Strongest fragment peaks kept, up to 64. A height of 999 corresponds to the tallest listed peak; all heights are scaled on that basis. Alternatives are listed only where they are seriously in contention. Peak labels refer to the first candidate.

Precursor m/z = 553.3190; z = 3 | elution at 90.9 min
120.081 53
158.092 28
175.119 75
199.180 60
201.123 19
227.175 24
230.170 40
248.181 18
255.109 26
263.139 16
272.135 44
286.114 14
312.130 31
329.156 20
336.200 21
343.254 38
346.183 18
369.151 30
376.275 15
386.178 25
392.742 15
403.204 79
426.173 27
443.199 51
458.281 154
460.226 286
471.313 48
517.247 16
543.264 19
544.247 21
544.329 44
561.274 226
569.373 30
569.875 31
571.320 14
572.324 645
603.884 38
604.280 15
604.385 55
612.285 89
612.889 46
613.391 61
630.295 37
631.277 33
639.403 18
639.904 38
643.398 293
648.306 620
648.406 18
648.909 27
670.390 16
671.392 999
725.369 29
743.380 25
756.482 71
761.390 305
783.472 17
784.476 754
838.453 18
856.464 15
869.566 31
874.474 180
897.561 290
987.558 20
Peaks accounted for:
y1	175.119
y3	346.183
y4	403.204
y5	460.226
y6	561.274
y7	648.306
y8	761.390
y9	874.474
y10	987.558
b1	343.254
b2	458.281
b3	572.324
b4	671.392
b5	784.476
b6	897.561
y1-NH3	158.092
y2-NH3	272.135
y3-NH3	329.156
y4-NH3	386.178
y5-NH3	443.199
y6-H2O	543.264
y6-NH3	544.247
y7-H2O	630.295
y7-NH3	631.277
y8-H2O	743.380
y9-H2O	856.464
a3	544.329
a4	643.398
a5	756.482
a6	869.566
internal LL-CO	199.180
internal IS	201.123
internal LL	227.175
internal GGGN	286.114
whole tag	230.170
ID: [+229.1629]-LDNVLLISTGGGNR - very high
Modifications: a TMT 6/10/11-plex tag on the N-terminus
Molecular formula: C68[13C]4H125N20[15N]O23
Precursor mass error: -0.6 ppm
Matched intensity: 86%
Bonds covered: 12 of 13
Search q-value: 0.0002
From protein: GPI inositol-deacylase (PGAP1, Q9W495)
Protein positions: 259-272
Taxon: Drosophila melanogaster
Neutral mass: 1656.935 Da
Order not fixed by the main ion series: G12-N13

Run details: The sample analysed here came from Drosophila melanogaster. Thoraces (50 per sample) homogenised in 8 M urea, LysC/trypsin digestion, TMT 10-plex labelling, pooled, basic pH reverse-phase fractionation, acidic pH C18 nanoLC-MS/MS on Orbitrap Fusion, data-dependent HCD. The protein sample was treated with trypsin for digestion. Tandem mass spectra were obtained on Orbitrap Fusion by means of HCD fragmentation.